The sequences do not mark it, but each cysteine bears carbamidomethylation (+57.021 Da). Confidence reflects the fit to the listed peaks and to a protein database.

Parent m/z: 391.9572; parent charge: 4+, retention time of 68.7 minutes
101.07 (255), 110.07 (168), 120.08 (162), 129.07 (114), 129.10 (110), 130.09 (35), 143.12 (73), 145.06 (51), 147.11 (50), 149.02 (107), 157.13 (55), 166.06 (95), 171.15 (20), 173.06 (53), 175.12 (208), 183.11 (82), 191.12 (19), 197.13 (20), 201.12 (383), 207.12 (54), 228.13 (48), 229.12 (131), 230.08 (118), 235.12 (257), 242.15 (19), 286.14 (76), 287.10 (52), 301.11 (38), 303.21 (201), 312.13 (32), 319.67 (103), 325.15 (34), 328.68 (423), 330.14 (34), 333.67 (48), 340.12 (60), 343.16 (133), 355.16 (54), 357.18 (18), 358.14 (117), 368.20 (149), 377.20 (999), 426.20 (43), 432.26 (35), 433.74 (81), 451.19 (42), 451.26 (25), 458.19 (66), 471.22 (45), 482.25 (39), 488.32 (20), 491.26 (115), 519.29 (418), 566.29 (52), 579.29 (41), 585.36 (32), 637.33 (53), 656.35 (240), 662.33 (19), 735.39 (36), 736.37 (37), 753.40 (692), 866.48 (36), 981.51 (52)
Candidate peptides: no reliable match

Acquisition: Protein digestion was performed with trypsin. The mass spectrometer used for acquisition was Q Exactive.